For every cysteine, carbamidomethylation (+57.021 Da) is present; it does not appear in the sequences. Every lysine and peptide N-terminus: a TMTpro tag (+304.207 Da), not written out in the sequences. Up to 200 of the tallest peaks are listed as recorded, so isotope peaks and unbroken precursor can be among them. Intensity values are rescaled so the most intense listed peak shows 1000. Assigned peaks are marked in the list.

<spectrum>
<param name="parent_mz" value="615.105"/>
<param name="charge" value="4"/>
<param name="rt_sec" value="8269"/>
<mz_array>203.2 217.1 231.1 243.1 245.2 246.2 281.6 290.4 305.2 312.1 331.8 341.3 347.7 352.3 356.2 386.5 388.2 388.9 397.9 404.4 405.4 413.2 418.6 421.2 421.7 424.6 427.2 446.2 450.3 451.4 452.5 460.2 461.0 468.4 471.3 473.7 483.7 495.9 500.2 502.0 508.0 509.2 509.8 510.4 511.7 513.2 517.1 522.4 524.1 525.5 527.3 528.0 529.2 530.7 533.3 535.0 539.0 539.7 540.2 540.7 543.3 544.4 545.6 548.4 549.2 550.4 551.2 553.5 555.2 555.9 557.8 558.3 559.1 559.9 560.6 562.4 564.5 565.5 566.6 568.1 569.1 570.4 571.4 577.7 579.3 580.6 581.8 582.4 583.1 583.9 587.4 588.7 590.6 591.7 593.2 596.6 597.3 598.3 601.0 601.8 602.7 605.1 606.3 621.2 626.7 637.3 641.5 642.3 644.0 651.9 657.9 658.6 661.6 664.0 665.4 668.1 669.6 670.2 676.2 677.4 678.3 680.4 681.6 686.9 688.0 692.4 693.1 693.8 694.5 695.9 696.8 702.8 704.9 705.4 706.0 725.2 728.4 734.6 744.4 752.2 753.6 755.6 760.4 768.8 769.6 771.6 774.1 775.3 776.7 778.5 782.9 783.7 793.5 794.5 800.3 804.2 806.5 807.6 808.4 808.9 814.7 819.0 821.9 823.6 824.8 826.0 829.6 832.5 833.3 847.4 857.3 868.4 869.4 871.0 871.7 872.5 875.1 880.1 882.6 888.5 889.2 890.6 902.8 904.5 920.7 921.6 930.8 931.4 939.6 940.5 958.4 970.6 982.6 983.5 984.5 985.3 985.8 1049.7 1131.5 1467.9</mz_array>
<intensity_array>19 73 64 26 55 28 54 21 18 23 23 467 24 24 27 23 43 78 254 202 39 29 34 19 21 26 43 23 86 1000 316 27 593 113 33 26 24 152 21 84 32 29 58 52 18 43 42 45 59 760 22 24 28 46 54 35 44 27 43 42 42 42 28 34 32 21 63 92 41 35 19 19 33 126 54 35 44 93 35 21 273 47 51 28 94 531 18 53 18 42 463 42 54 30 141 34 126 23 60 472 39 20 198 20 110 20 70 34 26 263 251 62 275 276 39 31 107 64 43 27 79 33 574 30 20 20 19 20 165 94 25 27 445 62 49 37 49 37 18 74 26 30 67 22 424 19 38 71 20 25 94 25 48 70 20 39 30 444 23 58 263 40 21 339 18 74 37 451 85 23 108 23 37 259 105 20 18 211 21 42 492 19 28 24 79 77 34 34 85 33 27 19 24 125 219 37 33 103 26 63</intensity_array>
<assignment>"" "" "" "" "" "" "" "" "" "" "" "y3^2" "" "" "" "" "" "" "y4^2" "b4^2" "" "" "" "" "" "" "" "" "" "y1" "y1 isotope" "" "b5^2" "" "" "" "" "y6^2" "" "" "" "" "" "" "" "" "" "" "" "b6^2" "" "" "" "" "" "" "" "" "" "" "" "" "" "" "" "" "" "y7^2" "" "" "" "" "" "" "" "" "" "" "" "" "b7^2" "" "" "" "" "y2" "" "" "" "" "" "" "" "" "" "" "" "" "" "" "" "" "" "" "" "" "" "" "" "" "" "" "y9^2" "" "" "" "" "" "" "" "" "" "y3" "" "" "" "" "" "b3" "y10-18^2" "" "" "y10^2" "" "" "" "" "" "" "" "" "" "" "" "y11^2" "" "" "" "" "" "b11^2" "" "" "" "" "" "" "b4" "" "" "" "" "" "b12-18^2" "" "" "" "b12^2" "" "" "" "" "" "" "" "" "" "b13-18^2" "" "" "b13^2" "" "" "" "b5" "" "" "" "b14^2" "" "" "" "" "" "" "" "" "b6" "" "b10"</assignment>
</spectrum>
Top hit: LLYLLESTDDPVITEK
Reliability: confident, 99%
Cleavages seen: 12 of 15
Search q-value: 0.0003
Species: Mus musculus
Precursor neutral mass: 2456.391 Da

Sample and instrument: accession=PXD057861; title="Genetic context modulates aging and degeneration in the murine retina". Taxon: Mus musculus. The sample: material: retina; mixed conditions: nine mouse strains at 4, 12 and 18 months, both sexes, plus pooled carrier channel. The protein sample was treated with trypsin for digestion. Instrument: Orbitrap Eclipse, CID. Expect fragment mass errors of up to 0.5 m/z.